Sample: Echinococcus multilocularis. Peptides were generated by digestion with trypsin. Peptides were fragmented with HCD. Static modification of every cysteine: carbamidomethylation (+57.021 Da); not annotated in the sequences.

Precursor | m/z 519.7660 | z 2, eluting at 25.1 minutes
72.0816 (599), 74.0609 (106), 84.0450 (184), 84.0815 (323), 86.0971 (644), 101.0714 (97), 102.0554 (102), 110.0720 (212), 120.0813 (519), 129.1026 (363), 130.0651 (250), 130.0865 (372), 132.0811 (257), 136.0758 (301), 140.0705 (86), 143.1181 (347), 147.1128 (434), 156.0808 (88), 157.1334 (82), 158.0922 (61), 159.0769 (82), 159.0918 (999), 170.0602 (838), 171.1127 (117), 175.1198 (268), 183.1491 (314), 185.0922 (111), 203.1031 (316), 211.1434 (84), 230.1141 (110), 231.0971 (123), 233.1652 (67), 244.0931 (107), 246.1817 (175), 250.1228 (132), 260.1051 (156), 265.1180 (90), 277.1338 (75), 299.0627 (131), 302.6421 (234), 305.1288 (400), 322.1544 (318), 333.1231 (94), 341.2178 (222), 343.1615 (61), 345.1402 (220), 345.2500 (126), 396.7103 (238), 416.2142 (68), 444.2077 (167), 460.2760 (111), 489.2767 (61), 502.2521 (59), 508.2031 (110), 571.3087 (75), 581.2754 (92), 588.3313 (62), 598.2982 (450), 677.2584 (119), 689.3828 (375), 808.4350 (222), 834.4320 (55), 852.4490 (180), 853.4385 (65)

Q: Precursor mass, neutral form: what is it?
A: Neutral mass: 1037.517 Da; formula: (m/z − 1.00728) × 2.

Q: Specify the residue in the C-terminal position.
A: Lysine [K].

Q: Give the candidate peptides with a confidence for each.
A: WYTQDVVK
Conf.: very high, 99%
Next best: none in contention

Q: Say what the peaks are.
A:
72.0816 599 immonium V
74.0609 106 immonium T
84.0450 184 immonium Q-NH3
84.0815 323 immonium K-NH3
86.0971 644 ?
101.0714 97 immonium Q
102.0554 102 ?
110.0720 212 ?
120.0813 519 ?
129.1026 363 y1-H2O
130.0651 250 ?
130.0865 372 y1-NH3
132.0811 257 ?
136.0758 301 immonium Y
140.0705 86 ?
143.1181 347 ?
147.1128 434 y1
156.0808 88 ?
157.1334 82 ?
158.0922 61 ?
159.0769 82 ?
159.0918 999 immonium W
170.0602 838 ?
171.1127 117 ?
175.1198 268 ?
183.1491 314 ?
185.0922 111 ?
203.1031 316 ?
211.1434 84 ?
230.1141 110 ?
231.0971 123 ?
233.1652 67 ?
244.0931 107 ?
246.1817 175 y2
250.1228 132 ?
260.1051 156 ?
265.1180 90 ?
277.1338 75 ?
299.0627 131 ?
302.6421 234 ?
305.1288 400 ?
322.1544 318 a2
333.1231 94 ?
341.2178 222 ?
343.1615 61 internal QDV
345.1402 220 internal TQD
345.2500 126 y3
396.7103 238 ?
416.2142 68 ?
444.2077 167 internal TQDV
460.2760 111 y4
489.2767 61 ?
502.2521 59 ?
508.2031 110 internal YTQD
571.3087 75 y5-NH3
581.2754 92 ?
588.3313 62 y5
598.2982 450 ?
677.2584 119 b5-NH3
689.3828 375 y6
808.4350 222 ?
834.4320 55 y7-H2O
852.4490 180 y7
853.4385 65 ?

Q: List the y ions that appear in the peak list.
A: y1, y2, y3, y4, y5, y6 and y7.

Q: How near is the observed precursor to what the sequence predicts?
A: With a calculated m/z of 519.7664, the error comes to -0.7 ppm.

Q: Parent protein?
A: acid phosphatase (EmuJ_000985000, U6I3P1), residues 23 to 30 (other genes whose proteins hold it: 1).

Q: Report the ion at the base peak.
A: The m/z 159.0918 peak is immonium W, meaning the immonium ion of tryptophan.